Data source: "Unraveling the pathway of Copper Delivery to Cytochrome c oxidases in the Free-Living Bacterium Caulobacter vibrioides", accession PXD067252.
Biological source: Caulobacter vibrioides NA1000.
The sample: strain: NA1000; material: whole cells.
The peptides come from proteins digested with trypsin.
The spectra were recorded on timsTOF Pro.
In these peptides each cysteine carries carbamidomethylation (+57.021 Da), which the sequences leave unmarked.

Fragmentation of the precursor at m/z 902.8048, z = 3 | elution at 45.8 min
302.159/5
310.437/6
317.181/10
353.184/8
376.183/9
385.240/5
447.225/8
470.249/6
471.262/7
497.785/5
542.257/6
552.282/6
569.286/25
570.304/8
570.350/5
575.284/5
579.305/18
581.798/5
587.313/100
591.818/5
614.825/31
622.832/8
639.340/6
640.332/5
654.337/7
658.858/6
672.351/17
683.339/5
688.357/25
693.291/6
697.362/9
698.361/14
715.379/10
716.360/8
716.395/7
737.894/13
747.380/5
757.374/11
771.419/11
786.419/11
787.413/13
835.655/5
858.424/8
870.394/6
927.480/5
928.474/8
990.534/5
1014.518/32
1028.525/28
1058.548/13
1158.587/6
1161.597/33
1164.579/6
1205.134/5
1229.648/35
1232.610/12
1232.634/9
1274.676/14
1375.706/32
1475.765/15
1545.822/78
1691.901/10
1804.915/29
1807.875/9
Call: TVTPTTAVTDAVAFVAFLDAQPQTNK
How sure: highly likely, 90%
Close rivals: none
Modifications: none | Calculated monoisotopic mass: 2705.3912 Da | Bond coverage: 10 of 25 | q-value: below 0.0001 | Source protein: Carboxymethylenebutenolidase (CCNA_02443, A0A0H3C9S8) | Organism: Caulobacter vibrioides | Order not shown by the fragments: T1-A7, T9-A11, V12-F14, L18-D19, P22-K26
Annotation:
| m/z | ion |
|---|---|
| 447.225 | internal-AFLD |
| 587.313 | y5 |
| 654.337 | b7-18 |
| 672.351 | b7 |
| 697.362 | y6-18 |
| 715.379 | y6 |
| 771.419 | b8 |
| 786.419 | y7 |
| 1014.518 | y9 |
| 1058.548 | b11 |
| 1161.597 | y10 |
| 1232.634 | y11 |
| 1375.706 | b14 |
| 1545.822 | b16 |